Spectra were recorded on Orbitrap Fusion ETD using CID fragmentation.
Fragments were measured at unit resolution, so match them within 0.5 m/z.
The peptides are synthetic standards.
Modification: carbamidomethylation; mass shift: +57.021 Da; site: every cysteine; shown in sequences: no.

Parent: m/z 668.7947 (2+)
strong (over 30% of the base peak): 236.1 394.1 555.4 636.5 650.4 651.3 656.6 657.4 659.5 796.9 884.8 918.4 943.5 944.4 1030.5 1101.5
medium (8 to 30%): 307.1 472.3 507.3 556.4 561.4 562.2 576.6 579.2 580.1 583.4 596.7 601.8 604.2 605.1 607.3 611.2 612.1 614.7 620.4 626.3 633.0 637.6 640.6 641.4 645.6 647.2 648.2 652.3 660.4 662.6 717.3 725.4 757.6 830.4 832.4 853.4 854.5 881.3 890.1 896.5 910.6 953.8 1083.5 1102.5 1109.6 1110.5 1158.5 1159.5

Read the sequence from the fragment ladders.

With a charge of 2+, the precursor at m/z 668.7947 amounts to 1335.575 Da as a neutral molecule.

y series, reading in from the C-terminus, initial value water plus a proton (19.018):
y2 236.1: +217.1 = a gap, perhaps C(+57.02) + G
y3 307.1: +71.0 = A
y4 394.1: +87.0 = S
y5 507.3: +113.2 = L/I
y6 620.4: +113.1 = L/I
y? 881.3: +260.9 = a gap, perhaps C(+57.02) + T, or F + N, or M(+15.99) + N
Going from the last y ion to the whole peptide (MH+): 455.3 = unidentified residues

For the b series, read from the N-terminus and start from a proton (1.007):
b? 717.3: +716.3 = unidentified residues
b? 830.4: +113.1 = L/I
b? 943.5: +113.1 = L/I
b? 1030.5: +87.0 = S
b? 1101.5: +71.0 = A
b? 1158.5: +57.0 = G
Step from the final b ion to the whole peptide (MH+ - H2O): 160.1 = C(+57.02)

Putting the steps together: <455.3><260.9>LLSAGC. This is not a full sequence. Read L as L or I.

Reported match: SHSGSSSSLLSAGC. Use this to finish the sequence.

455.3: SHSGS, 455.176 by calculation
260.9: SSS, 261.096 by calculation
Total: 1335.572 Da calculated, 1335.575 Da from the precursor.

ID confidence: 99%
Fragment annotation:
- y2, 236.1
- y3, 307.1
- y4, 394.1
- y5, 507.3
- b7-H2O, 612.1
- y6, 620.4
- precursor-H2O 2+, 659.5
- b8, 717.3
- b9, 830.4
- y9, 881.3
- b10, 943.5
- b10 isotope, 944.4
- b11, 1030.5
- b12-H2O, 1083.5
- b12, 1101.5
- b12 isotope, 1102.5
- b13, 1158.5
- b13 isotope, 1159.5